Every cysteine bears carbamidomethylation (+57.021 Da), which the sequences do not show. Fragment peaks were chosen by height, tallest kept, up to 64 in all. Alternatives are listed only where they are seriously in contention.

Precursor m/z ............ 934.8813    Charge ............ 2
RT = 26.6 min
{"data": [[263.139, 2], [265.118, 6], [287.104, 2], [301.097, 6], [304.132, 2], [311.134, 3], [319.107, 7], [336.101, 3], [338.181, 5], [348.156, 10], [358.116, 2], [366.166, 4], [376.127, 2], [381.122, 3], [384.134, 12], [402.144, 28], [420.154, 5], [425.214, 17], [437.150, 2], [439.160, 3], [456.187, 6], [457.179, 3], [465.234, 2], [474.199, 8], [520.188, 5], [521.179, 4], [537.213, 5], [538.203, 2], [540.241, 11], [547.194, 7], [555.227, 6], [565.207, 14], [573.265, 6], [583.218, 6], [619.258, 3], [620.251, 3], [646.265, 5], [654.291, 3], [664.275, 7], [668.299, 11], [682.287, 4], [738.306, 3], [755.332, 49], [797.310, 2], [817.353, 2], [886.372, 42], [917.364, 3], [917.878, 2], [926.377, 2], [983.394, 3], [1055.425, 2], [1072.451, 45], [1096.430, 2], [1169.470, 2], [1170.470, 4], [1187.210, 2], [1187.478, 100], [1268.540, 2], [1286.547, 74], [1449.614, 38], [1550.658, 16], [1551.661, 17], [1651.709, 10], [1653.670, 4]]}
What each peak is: 338.181: y2, 425.214: y3, 540.241: y4, 668.299: y5, 755.332: y6, 886.372: y7, 1072.451: y8, 1187.478: y9, 1286.547: y10, 1449.614: y11, 1550.658: y12, 1651.709: y13, 319.107: b3, 420.154: b4, 583.218: b5, 682.287: b6, 797.310: b7, 983.394: b8, 738.306: y6-NH3, 1055.425: y8-NH3, 1169.470: y9-H2O, 1268.540: y10-H2O, 817.353: y13-H2O²⁺, 301.097: b3-H2O, 402.144: b4-H2O, 565.207: b5-H2O, 664.275: b6-H2O, 1096.430: b9-H2O, 654.291: a6, 926.377: p-NH3²⁺, 263.139: int(YV), 265.118: int(TY), 348.156: int(TTY-H2O), 366.166: int(TTY), 465.234: int(TTYV), 520.188: int(DWMS), 1551.661: y12+i
Top candidate: GCTTYVDWMSQDSYR (99%)
Mods: only the fixed ones; Precursor mass error: -1.3 ppm; Bonds covered: 12 of 14; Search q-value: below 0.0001; From protein: NADH dehydrogenase I, G subunit (MXAN_2728, Q1D8S8); Protein positions: 218-232; Species: Myxococcus xanthus; Precursor neutral mass: 1867.748 Da; Residues whose order the peaks leave open: G1-C2, Y14-R15

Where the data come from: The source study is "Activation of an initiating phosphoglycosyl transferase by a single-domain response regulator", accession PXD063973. Taxon: Myxococcus xanthus DK 1622. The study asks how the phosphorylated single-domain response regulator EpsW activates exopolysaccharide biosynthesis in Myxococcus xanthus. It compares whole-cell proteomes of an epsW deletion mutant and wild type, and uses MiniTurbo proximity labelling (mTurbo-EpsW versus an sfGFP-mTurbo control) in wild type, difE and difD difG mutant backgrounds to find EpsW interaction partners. Sample conditions: strain: DK1622 background; material: cells. Peptides were produced with trypsin as the protease. Mass spectrometer: Orbitrap Exploris 480. Fragmentation method: HCD.